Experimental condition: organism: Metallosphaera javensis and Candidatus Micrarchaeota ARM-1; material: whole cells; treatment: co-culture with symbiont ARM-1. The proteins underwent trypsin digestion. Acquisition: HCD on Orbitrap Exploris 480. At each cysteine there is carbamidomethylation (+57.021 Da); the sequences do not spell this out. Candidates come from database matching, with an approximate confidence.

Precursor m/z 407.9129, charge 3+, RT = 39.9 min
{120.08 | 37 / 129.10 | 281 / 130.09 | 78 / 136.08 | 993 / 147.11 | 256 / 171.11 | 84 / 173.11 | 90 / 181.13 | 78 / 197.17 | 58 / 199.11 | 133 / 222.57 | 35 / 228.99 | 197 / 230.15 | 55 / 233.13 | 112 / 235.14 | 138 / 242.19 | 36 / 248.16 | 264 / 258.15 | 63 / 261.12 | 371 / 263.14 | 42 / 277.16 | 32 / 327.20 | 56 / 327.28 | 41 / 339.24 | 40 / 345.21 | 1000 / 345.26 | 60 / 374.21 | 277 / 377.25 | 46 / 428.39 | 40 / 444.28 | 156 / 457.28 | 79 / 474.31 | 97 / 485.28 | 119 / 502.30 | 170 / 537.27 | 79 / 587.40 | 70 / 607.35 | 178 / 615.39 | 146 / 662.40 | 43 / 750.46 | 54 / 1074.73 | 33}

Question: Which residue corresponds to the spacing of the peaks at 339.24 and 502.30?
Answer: The gap amounts to 163.06; the matching residue is tyrosine (Y) at residue mass 163.06.

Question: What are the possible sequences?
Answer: KIPYIYVPTK, 0.99

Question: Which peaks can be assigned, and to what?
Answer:
m/z 129.10: y1-H2O
m/z 130.09: y1-NH3
m/z 136.08: imm(Y)
m/z 147.11: y1
m/z 171.11: int. PT-CO
m/z 173.11: y3 2+
m/z 199.11: int. PT
m/z 230.15: y2-H2O
m/z 233.13: int. PY-CO
m/z 235.14: int. YV-CO
m/z 242.19: b2
m/z 248.16: y2
m/z 261.12: int. PY
m/z 263.14: int. YV
m/z 277.16: int. YI
m/z 327.20: y3-H2O
m/z 339.24: b3
m/z 345.21: y3
m/z 374.21: int. IPY
m/z 444.28: y4
m/z 474.31: a4
m/z 485.28: b4-NH3
m/z 502.30: b4
m/z 537.27: int. PYIY
m/z 587.40: a5
m/z 607.35: y5
m/z 615.39: b5

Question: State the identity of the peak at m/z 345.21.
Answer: The peak at m/z 345.21 belongs to y3, i.e. the last 3 residues (PTK), charge 1+.

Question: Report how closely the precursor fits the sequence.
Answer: That is an error of 0.0 ppm, since the calculated m/z is 407.9129.

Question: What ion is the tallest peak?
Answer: m/z 345.21 is y3: the last 3 residues (PTK), charge 1+.